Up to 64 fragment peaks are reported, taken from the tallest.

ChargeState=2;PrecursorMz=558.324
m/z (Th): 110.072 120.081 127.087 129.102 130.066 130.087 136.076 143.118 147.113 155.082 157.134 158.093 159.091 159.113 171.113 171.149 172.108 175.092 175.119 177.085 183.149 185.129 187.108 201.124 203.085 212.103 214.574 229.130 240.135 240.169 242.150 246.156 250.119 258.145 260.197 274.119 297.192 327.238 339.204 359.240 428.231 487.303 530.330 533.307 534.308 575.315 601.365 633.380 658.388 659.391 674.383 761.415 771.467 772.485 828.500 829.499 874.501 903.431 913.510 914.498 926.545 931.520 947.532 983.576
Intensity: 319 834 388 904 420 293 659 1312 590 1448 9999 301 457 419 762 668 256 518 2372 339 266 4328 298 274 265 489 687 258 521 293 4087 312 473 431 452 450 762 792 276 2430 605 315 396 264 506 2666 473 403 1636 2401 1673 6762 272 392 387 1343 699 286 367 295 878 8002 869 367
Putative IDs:
#1 AIGLSVTDLAR [99%]
Mods: none; Elemental formula: C48H86N14O16; Calculated mass: 1114.6346 Da; Bond coverage: 8 of 10; Source protein: L-lactate dehydrogenase C chain (Ldhc, P00342); Position in protein: 251-261; Termini: one end was not made by the enzyme
Identified fragments: internal IG-CO (143.12), a2 (157.13), y1-NH3 (158.09), internal SV-CO (159.11), internal IG (171.11), y1 (175.12), b2 (185.13), internal SV (187.11), internal LS (201.12), y2-NH3 (229.13), internal GLS-H2O (240.14), b3 (242.15), y2 (246.16), internal GLS (258.15), y3 (359.24), y5 (575.32), y6 (674.38), y7 (761.42), y8 (874.50), y9-H2O (913.51), y9-NH3 (914.50), y9 (931.52)

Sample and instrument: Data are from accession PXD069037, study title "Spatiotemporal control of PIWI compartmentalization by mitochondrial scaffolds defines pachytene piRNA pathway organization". The sample originates from Mus musculus. Conditions of this sample: material: testis; genotype: wild type; time: adult; extract: immunoprecipitate. Proteins were cut into peptides with trypsin. Measured on Q Exactive. Fragment m/z values are singly charged equivalents where a charge could be assigned, and as recorded otherwise.